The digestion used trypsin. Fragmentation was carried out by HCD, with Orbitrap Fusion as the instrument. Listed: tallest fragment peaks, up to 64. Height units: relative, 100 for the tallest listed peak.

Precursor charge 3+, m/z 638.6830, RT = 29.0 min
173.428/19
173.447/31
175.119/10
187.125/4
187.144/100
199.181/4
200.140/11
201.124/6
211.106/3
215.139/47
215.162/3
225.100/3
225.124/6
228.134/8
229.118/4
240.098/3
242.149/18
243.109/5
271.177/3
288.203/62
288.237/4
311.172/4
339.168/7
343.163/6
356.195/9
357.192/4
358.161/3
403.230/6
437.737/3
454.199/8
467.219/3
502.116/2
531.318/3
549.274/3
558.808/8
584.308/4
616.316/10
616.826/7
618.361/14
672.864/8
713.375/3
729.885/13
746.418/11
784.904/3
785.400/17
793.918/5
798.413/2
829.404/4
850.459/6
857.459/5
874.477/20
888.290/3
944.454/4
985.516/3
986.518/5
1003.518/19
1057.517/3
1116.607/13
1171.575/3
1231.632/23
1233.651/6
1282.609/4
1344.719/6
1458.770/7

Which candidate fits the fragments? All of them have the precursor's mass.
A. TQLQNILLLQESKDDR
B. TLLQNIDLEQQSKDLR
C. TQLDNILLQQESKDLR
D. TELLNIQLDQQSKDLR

B fits best. The b and y ions that match come to 1 for A, 20 for B, 8 for C and 8 for D.

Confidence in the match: confident
Ions assigned:
a2: 187.14
y2: 288.20
b2: 215.14
y10: 1231.63
y7: 874.48
y8: 1003.52
internal-LQ: 242.15
y13-NH3²⁺: 785.40
y5: 618.36
y12²⁺: 729.89
y9: 1116.61
internal-NI-CO: 200.14
y6: 746.42
y1: 175.12
y10²⁺: 616.32
internal-LQN: 356.20
internal-NI: 228.13
y9²⁺: 558.81
y11²⁺: 672.86
y12: 1458.77
internal-NID: 343.16
y14²⁺: 850.46
internal-ID-CO: 201.12
y3: 403.23
y11: 1344.72
internal-QN: 243.11
y7-NH3: 857.46
y13²⁺: 793.92
internal-ID: 229.12
y8-H2O: 985.52
y13-H2O²⁺: 784.90
y7²⁺: 437.74
y4: 531.32
y2-NH3: 271.18
internal-DLE: 358.16